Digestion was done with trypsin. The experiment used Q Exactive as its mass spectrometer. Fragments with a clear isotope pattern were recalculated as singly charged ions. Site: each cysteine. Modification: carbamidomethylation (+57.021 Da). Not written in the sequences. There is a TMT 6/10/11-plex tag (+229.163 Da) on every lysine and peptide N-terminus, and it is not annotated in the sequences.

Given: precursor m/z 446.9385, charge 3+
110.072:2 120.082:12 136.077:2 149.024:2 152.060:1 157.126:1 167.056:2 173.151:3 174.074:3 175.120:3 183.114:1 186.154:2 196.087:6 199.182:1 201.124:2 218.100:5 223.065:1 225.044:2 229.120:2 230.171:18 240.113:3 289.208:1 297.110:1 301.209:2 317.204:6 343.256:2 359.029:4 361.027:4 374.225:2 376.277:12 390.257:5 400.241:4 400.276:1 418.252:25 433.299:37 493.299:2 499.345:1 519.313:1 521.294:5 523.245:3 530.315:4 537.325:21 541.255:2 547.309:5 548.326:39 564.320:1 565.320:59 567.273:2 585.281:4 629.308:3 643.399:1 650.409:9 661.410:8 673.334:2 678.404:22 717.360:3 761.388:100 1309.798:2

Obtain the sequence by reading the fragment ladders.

For precursor m/z 446.9385 and charge 3+: neutral mass 1337.794 Da.

From the C-terminus, the y series, with water plus one proton (19.018) as its origin:
y1 376.277: +357.259 = K(+229.16)
y2 433.299: +57.022 = G
y3 548.326: +115.027 = D
y4 661.410: +113.084 = L/I
MH+ exceeds the last y ion by 677.39, corresponding to an unassigned stretch

Starting from a proton (1.007), the b series reads from the N-terminus:
b1 317.204: +316.197 = S with the terminal +229.16
b2 418.252: +101.048 = T
b3 565.320: +147.068 = F
b4 678.404: +113.084 = L/I

Sequence matched: STFIIDGK (theoretical mass 1337.796 Da). Caveat: nothing in these steps tells L from I.

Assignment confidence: 99%
Fragment annotation: b3 565.320, y3 548.326, y2 433.299, b2 418.252, b4 678.404, a3 537.325, intact tag 230.171, y1 376.277, F immonium 120.082, a4 650.409, y4 661.410, b1 317.204, b3-H2O 547.309, a2 390.257, b2-H2O 400.241, y3-H2O 530.315, int ID 229.120, int ID-CO 201.124, y4-H2O 643.399, a1 289.208